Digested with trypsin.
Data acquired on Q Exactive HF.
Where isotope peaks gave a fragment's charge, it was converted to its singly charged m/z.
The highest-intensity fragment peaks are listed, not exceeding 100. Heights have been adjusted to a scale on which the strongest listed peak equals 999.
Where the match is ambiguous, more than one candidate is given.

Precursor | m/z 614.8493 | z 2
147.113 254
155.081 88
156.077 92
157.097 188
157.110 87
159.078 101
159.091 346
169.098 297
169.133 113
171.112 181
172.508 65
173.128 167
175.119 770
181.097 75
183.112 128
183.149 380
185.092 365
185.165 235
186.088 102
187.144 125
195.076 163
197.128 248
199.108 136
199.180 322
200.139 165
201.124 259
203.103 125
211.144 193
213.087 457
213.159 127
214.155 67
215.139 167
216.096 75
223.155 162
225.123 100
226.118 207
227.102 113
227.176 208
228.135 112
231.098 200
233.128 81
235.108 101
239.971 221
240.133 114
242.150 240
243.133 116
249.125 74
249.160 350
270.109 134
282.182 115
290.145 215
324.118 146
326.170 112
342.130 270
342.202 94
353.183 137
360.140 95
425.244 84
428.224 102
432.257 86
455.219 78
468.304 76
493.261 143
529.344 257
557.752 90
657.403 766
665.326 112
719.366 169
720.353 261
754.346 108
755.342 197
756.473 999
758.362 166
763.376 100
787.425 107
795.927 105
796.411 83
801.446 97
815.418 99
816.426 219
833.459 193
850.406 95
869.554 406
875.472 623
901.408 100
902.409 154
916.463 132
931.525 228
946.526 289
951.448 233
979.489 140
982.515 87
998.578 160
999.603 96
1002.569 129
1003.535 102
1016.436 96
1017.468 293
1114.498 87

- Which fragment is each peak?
  175.119 = y1, 529.344 = y4, 657.403 = y5, 756.473 = y6, 869.554 = y7, 231.098 = b2, 360.140 = b3, 157.110 = y1-H2O, 213.087 = b2-H2O, 342.130 = b3-H2O, 455.219 = b4-H2O, 796.411 = b7-NH3, 203.103 = a2, 342.202 = internal EIV

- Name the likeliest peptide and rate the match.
  ETEIVQLQIR - very strong

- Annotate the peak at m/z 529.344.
  What appears at m/z 529.344 is y4, namely the last 4 residues (LQIR), charge 1+.

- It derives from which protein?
  Kinesin-like protein KIF16B (KIF16B, Q96L93), residues 643 to 652.